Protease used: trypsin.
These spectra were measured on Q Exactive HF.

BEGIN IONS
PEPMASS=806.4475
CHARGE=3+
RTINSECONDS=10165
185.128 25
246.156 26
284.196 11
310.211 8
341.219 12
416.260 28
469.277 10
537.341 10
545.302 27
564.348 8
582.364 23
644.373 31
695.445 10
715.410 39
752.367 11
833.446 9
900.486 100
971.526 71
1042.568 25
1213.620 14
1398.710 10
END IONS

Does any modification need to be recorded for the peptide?
The answer is no.

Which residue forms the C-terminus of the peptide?
Arginine, written R.

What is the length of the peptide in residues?
It contains 27 residues.

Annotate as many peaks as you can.
900.486 y9, 971.526 y10, 715.410 y7, 644.373 y6, 416.260 y4, 545.302 y5, 246.156 y2, 1042.568 y11, 185.128 b2, 582.364 b7, 1213.620 y13, 341.219 b4, 284.196 b3, 1398.710 y15, 695.445 b8, 833.446 y18++, 564.348 b7-H2O

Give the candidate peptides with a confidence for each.
#1 LAVGLGAIGPGIGQGNAAGQAVEGIAR (0.99)